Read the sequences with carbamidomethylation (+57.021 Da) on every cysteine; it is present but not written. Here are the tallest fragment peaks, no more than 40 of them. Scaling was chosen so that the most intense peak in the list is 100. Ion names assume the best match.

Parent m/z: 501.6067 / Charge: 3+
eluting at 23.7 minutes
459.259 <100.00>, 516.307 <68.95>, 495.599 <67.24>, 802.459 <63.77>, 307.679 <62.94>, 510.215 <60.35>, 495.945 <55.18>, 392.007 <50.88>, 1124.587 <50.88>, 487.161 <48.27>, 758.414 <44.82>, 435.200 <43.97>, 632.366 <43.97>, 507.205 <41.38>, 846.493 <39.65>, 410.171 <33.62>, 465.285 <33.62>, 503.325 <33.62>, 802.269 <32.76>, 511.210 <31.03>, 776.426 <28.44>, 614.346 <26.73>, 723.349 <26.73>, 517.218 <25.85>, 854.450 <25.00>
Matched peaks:
y(4): 503.325
y(5) +E: 632.366
y(7) +GI: 802.459
y(9)^2 +TK: 516.307
y(5)-18: 614.346
y(5)-18^2: 307.679
prec-18^3: 495.599
Proposed peptide: QLDDTKGIELDKK [fairly confident, 90%]
Mass error: -0.3 ppm; Matched intensity: 32%; Species: Flavobacterium johnsoniae; Order taken from the database: Q1-D4, T5-K6, G7-I8, L10-K13

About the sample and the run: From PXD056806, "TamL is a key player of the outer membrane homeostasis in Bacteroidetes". Derived from Flavobacterium johnsoniae. Sample details: medium: CYE medium. Digested with trypsin. The instrument was timsTOF Pro.